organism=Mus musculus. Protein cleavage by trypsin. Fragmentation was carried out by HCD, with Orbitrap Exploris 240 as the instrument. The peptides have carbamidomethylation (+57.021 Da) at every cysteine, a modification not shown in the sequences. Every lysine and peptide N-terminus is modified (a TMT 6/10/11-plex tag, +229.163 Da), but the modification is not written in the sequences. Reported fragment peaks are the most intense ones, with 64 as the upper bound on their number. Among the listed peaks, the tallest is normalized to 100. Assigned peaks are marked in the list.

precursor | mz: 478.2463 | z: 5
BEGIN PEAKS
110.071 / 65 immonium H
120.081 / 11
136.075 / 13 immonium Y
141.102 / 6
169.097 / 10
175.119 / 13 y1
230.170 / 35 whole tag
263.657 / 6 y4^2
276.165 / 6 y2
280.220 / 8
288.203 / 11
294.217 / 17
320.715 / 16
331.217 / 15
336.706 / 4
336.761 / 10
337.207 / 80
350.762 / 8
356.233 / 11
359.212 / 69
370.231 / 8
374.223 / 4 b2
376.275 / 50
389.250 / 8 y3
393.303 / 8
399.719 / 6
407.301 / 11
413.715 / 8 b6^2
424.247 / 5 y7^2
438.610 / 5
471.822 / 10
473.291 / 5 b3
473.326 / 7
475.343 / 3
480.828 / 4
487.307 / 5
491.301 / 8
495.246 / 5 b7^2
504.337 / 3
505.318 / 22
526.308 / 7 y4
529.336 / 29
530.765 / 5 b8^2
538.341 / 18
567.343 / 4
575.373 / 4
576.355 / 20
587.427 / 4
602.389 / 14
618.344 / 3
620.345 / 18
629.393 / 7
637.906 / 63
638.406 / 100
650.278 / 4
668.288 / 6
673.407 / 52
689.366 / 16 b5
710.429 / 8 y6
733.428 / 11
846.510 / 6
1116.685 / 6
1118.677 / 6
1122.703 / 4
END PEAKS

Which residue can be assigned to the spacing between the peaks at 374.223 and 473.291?
A residue mass of 99.068, that of valine (V), matches the observed gap of 99.068.

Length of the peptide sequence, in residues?
It has 19 residues.

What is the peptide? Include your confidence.
1. SGVTDHYALDDHHALHLTR | 99%

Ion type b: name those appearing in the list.
b2, b3, b5, b6, b7 and b8.

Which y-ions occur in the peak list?
y1, y2, y3, y4, y6 and y7.

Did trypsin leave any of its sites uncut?
None present.

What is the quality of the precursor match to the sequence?
Calculated m/z: 478.2469; error: -1.2 ppm.